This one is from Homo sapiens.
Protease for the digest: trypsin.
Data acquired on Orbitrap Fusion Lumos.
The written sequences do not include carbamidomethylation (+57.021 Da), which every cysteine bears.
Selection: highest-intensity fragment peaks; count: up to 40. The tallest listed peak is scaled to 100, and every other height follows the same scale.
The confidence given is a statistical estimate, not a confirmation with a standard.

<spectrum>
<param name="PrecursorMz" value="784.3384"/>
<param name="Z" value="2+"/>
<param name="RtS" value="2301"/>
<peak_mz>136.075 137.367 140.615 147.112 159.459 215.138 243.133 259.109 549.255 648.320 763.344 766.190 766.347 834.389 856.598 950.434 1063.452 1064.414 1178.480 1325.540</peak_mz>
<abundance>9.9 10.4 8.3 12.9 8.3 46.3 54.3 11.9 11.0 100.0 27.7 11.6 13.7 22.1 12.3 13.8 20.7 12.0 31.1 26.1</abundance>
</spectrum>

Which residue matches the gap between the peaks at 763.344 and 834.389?
Difference 71.045, in line with alanine (A) (residue mass 71.037).

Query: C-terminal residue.
It is lysine (K).

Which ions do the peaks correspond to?
147.112 [y1] | 648.320 [y6] | 763.344 [y7] | 834.389 [y8] | 1063.452 [y10] | 1178.480 [y11] | 1325.540 [y12] | 243.133 [b2] | 215.138 [a2]

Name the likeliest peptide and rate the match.
IEFDNDADPTSESK
ID confidence: confident
Alternative assignments: none in contention